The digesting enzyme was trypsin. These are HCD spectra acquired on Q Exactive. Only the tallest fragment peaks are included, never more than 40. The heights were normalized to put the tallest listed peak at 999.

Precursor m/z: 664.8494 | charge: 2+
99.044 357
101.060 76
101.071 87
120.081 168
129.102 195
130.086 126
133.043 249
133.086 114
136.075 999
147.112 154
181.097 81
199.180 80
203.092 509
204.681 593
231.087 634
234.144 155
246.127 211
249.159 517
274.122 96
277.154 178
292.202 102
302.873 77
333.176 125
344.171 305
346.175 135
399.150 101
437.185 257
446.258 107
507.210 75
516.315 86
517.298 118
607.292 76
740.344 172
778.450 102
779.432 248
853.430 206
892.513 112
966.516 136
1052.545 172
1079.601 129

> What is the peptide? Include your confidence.
LYC[Carbamidomethyl]IYVAIGQ[Deamidated]K
Conf.: 0.98

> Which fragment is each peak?
129.102  y1-H2O
130.086  y1-NH3
133.043  imm C(cam)
136.075  imm Y
147.112  y1
249.159  a2
277.154  b2
333.176  y3
437.185  b3
446.258  y4
517.298  y5
779.432  y7
892.513  y8
1052.545  y9

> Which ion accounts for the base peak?
m/z 136.075 = imm Y; the immonium ion of tyrosine.

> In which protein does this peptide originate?
ATP synthase F(1) complex subunit alpha, mitochondrial (Atp5f1a, Q03265), residues 242 to 252.